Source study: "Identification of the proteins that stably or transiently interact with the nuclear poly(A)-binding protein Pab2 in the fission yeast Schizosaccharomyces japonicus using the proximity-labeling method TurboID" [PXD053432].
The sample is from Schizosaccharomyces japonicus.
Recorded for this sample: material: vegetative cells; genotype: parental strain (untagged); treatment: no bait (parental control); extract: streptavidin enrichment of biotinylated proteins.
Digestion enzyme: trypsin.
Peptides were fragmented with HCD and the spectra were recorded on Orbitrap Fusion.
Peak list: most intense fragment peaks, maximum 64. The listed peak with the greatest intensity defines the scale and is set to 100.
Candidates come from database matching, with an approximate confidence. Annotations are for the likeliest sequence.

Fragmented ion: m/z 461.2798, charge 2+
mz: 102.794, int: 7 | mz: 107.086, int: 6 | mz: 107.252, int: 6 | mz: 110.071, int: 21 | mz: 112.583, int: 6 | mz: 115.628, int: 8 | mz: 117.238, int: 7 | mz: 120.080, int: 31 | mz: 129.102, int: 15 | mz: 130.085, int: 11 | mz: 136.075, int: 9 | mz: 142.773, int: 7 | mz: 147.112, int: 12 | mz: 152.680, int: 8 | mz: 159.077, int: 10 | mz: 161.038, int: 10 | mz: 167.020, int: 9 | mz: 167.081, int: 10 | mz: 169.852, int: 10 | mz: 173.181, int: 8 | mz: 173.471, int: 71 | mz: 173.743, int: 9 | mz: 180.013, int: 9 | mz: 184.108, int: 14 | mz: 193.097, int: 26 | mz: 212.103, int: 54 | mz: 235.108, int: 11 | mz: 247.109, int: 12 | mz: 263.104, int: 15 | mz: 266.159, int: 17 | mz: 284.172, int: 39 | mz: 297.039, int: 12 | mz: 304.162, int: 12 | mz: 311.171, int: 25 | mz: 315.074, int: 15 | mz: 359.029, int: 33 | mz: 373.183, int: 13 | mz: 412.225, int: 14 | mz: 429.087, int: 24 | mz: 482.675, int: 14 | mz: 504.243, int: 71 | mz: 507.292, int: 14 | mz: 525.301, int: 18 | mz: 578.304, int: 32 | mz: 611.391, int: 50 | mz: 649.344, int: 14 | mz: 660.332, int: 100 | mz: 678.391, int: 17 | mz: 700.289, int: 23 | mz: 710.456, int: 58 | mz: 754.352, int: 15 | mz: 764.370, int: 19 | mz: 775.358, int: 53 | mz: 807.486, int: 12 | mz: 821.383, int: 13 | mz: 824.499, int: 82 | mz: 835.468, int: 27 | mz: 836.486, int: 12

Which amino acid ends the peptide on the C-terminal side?
Lysine, K.

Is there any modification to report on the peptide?
No, there is none to report.

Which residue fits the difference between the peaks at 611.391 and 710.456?
A difference of 99.065 is observed; it matches valine (V), residue mass 99.068.

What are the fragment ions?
[(147.11, "y1 +K"), (284.17, "y2 +H"), (611.39, "y5 +TII"), (710.46, "y6 +V"), (824.50, "y7 +N"), (212.10, "b2 +PN"), (311.17, "b3 +V"), (412.23, "b4 +T"), (525.30, "b5 +I"), (129.10, "y1-H2O"), (130.09, "y1-NH3"), (266.16, "y2-H2O"), (807.49, "y7-NH3"), (507.29, "b5-H2O"), (184.11, "a2"), (110.07, "immonium H")]

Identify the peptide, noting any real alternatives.
PNVTIIHK
Est. probability: 99%
Also possible: -